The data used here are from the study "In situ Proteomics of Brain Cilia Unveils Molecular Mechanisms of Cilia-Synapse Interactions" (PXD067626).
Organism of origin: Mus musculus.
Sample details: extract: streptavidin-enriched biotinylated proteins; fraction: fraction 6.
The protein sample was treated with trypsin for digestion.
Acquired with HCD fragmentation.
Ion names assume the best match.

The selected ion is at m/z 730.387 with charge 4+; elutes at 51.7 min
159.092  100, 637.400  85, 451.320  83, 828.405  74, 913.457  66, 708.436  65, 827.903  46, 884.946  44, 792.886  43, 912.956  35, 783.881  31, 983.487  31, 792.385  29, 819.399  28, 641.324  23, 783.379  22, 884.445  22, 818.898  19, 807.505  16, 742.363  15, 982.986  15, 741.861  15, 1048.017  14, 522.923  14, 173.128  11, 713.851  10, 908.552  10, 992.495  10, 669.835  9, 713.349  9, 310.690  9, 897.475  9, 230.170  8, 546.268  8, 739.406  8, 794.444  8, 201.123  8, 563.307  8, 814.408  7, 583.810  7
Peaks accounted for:
* 451.320 = y(1) +K(+304.21)
* 637.400 = y(2) +W
* 708.436 = y(3) +A
* 807.505 = y(4) +V
* 908.552 = y(5) +T
* 739.406 = b(3) +(+304.21)-RYD
* 897.475 = b(5) +SA
* 583.810 = b(8)++ +PAT
* 641.324 = b(9)++ +D
* 669.835 = b(10)++ +G
* 713.349 = b(11)++ +S
* 741.861 = b(12)++ +G
* 792.385 = b(13)++ +T
* 827.903 = b(14)++ +A
* 884.445 = b(15)++ +L
* 912.956 = b(16)++ +G
* 310.690 = y(2)-NH3++
* 783.379 = b(13)-H2O++
* 818.898 = b(14)-H2O++
* 173.128 = TV-CO internal
* 201.123 = TV internal
* 159.092 = immonium W
* 713.851 = b(11)++ isotope
* 742.363 = b(12)++ isotope
* 783.881 = b(13)-H2O++ isotope
* 792.886 = b(13)++ isotope
* 819.399 = b(14)-H2O++ isotope
* 828.405 = b(14)++ isotope
* 884.946 = b(15)++ isotope
* 913.457 = b(16)++ isotope
Putative IDs:
1) (+304.21)-RYDSAPATDGSGTALGWTVAWK(+304.21) (confidence 0.99)
Modifications: a TMTpro tag on the N-terminus and a TMTpro tag on K22; Molecular formula: C119[13C]14H202N30[15N]4O39; Calculated mass: 2917.5220 Da; Explained intensity: 89%; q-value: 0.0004; From protein: Streptavidin (P22629); Residues whose order the peaks leave open: R1-D3, S4-A5, P6-T8